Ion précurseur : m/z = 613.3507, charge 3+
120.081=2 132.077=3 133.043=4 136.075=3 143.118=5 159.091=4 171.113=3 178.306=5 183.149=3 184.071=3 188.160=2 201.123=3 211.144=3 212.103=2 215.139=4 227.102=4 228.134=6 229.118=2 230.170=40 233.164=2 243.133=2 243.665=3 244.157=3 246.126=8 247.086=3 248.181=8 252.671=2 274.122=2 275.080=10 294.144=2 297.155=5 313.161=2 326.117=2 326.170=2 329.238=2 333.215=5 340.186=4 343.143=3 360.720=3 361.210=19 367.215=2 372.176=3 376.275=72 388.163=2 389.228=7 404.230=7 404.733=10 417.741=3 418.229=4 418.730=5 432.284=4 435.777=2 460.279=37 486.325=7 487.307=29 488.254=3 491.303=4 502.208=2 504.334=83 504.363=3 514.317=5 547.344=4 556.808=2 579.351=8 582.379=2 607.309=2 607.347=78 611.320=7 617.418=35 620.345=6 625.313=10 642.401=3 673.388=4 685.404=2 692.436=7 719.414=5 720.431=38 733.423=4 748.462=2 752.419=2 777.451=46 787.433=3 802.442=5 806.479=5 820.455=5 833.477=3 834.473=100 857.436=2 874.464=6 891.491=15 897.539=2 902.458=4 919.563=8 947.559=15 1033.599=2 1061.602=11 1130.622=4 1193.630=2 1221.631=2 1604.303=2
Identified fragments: 376.275: y1 | 504.334: y2 | 252.671: y2^2 | 617.418: y3 | 389.228: y4^2 | 891.491: y5 | 361.210: b1 | 460.279: b2 | 607.347: b3 | 720.431: b4 | 777.451: b5 | 834.473: b6 | 947.559: b7 | 1061.602: b8 | 1221.631: b9 | 486.325: y2-H2O | 487.307: y2-NH3 | 244.157: y2-NH3^2 | 874.464: y5-NH3 | 333.215: a1 | 432.284: a2 | 579.351: a3 | 692.436: a4 | 806.479: a6 | 919.563: a7 | 1033.599: a8 | 1193.630: a9 | 143.118: internal-IG-CO | 171.113: internal-IG | 228.134: internal-IN | 246.126: internal-C[Carbamidomethyl]L-CO | 247.086: internal-NC[Carbamidomethyl]-CO | 274.122: internal-C[Carbamidomethyl]L | 275.080: internal-NC[Carbamidomethyl] | 388.163: internal-INC[Carbamidomethyl] | 120.081: Imm-F | 133.043: Imm-C(cam) | 230.170: intact tag
Candidates, best first: {"[TMT6plex]-MVFIGGINC[Carbamidomethyl]LQK[TMT6plex]": "99%"}
Mods: a TMT 6/10/11-plex tag on the N-terminus, carbamidomethylation on C9 and a TMT 6/10/11-plex tag on K12 | Chemical formula: C77[13C]8H142N18[15N]2O20S2 | Calculated monoisotopic mass: 1837.0360 Da | Bond coverage: 11 of 11 | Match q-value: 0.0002 | Precursor neutral mass: 1837.030 Da | Peptide ends: one end was not made by the enzyme | Residues whose order the peaks leave open: none

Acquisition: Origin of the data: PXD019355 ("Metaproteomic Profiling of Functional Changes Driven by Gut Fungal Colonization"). The sample was sourced from Mus musculus. Gnotobiotic mice were colonized with a bacterial consortium, a fungal consortium, both, or kept germ-free to study how gut fungi change the host proteome. Jejunal tissue was analysed with TMT 6-plex labelling, with several samples mixed in each run. Conditions of this sample: material: jejunal tissue. Protease for the digest: trypsin. Recorded with HCD fragmentation (instrument: Orbitrap Fusion Lumos).